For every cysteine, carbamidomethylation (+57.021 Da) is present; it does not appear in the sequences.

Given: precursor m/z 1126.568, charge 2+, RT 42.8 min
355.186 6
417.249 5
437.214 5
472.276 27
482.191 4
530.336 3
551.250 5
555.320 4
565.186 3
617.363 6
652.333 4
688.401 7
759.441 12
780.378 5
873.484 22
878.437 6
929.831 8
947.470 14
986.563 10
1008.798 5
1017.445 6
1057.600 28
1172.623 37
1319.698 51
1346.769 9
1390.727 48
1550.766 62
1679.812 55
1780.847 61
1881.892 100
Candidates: {"VTAVTTECAFDALNAASLLER": "99%"}
Molecular formula: C96H158N26O34S
Share of listed intensity explained: 87%
Backbone bonds with an ion: 15 of 20
Order taken from the database: V1-V4, L19-R21
Annotation: [(417.249, "y3"), (530.336, "y4"), (617.363, "y5"), (688.401, "y6"), (759.441, "y7"), (873.484, "y8"), (986.563, "y9"), (1057.600, "y10"), (1172.623, "y11"), (1319.698, "y12"), (1390.727, "y13"), (1550.766, "y14"), (1679.812, "y15"), (1780.847, "y16"), (1881.892, "y17"), (472.276, "b5"), (555.320, "b6-H2O")]

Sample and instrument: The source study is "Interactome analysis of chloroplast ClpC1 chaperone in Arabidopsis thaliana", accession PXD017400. The sample derives from Arabidopsis thaliana. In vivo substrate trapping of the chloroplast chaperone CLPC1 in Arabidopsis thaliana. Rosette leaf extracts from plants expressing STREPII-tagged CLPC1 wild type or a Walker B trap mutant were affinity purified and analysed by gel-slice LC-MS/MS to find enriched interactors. Experimental condition: material: rosette leaf, StrepTactin affinity eluate. enzyme=trypsin. Tandem mass spectra were obtained on Q Exactive.